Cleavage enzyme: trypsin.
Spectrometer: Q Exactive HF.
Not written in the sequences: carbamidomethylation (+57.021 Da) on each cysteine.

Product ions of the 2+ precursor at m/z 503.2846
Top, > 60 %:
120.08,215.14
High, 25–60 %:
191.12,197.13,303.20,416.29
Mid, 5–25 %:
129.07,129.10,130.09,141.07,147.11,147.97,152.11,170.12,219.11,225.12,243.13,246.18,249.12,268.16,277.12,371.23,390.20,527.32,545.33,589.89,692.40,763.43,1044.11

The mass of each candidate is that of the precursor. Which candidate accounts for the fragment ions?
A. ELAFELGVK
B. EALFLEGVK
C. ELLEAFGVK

A, namely ELAFELGVK. Matching b and y ions: 8 for A, 5 for B and 5 for C.

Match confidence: confident
Peak labels:
y1 +K	147.11
y2 +V	246.18
y3 +G	303.20
y4 +L	416.29
y5 +E	545.33
y6 +F	692.40
y7 +A	763.43
b2 +EL	243.13
y1-H2O	129.10
y1-NH3	130.09
y5-H2O	527.32
b2-H2O	225.12
a2	215.14
int(AF-CO)	191.12
int(AF)	219.11
int(FE-CO)	249.12
int(FE)	277.12
int(FEL)	390.20
F immonium	120.08